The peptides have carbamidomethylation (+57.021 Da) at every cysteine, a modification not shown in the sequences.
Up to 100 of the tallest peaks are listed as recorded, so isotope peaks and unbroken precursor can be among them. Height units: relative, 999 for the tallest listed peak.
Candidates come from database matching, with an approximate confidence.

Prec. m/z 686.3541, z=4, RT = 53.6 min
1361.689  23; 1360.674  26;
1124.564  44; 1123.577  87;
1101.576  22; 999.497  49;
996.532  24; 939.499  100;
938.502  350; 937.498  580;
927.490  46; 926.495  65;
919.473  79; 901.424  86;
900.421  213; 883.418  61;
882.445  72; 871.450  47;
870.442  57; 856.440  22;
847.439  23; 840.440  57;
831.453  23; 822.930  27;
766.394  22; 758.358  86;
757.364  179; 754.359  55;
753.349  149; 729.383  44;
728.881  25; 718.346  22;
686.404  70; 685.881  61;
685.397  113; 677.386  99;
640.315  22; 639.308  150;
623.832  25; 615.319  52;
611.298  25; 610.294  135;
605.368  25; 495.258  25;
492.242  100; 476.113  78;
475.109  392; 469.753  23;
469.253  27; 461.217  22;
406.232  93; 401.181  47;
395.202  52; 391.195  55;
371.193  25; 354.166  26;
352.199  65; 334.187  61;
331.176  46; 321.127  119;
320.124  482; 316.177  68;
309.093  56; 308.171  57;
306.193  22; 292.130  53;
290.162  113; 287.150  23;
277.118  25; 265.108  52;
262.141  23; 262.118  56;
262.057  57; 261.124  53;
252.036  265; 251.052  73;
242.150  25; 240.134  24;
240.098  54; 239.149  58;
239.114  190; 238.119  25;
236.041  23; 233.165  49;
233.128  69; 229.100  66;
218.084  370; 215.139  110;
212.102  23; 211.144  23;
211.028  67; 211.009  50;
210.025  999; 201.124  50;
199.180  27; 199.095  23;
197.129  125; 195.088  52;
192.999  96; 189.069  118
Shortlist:
1. HTIPSTDRGPALLDGPTIFNFTTDR - 90%
Chemical formula: C121H188N34O39; Matched intensity: 15%; Bonds covered: 9 of 24; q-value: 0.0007; Measured neutral mass: 2741.387 Da; Order not fixed by the main ion series: H1-T2, P4-L12, L13-G15, P16-I18, T23-R25
Ions assigned: y3 391.20 | y4 492.24 | y5 639.31 | y6 753.35 | y7 900.42 | b2 239.11 | b3 352.20 | b12(2+) 623.83 | b15(2+) 766.39 | b3-18 334.19 | b12-17(2+) 615.32 | b14-18(2+) 728.88 | b14-17(2+) 729.38 | b17-18(2+) 856.44 | y5 isotope 640.32 | y6 isotope 754.36 | y7 isotope 901.42

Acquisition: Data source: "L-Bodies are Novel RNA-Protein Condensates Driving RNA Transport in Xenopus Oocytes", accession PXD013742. The specimen is from Xenopus laevis. Conditions of this sample: material: oocyte lysate, cross-linked, size-exclusion void-volume fractions; time: stage II oocyte. enzyme=trypsin. Instrument = Q Exactive.